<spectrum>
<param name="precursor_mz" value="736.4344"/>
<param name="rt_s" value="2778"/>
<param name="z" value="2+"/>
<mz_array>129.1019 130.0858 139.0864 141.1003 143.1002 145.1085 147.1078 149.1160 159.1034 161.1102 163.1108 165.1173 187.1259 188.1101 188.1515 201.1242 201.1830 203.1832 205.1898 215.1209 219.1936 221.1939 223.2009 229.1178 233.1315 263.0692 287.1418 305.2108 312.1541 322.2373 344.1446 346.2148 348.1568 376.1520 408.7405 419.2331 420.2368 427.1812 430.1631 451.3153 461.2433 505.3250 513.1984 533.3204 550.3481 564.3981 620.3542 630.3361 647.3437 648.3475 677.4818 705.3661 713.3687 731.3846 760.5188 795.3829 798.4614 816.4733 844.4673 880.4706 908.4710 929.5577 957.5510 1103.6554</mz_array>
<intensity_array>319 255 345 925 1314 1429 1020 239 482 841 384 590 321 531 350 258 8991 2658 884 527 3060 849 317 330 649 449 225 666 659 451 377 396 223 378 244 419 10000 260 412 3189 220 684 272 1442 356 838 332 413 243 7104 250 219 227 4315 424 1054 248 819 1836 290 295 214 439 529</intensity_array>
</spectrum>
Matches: {"(itraq8)-DLDM(ox)LIK(itraq8)": "99%"}
Modifications: an iTRAQ 8-plex tag on the N-terminus, oxidation on M4 and an iTRAQ 8-plex tag on K7
Monoisotopic mass: 1470.8577 Da
Share of listed intensity explained: 49%
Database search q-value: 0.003
Precursor neutral mass: 1470.854 Da
Labelled peaks: b1 at 420.2368, b3 at 648.3475, b4-CH4SO at 731.3846, y1 at 451.3153, b5-CH4SO at 844.4673, b2 at 533.3204, b4 at 795.3829, y2 at 564.3981, a2 at 505.3250, whole tag at 305.2108, b6-CH4SO at 957.5510, y4-CH4SO at 760.5188, b3-H2O at 630.3361, int. LDM(ox) at 376.1520, a3 at 620.3542, b5 at 908.4710, a5 at 880.4706, y3 at 677.4818

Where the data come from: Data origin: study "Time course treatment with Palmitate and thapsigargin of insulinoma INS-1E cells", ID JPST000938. The sample comes from Rattus rattus. Sample conditions: material: INS-1E insulinoma cells; strain: INS-1E. Cleavage enzyme: trypsin. Instrument and fragmentation method: LTQ Orbitrap Velos, HCD.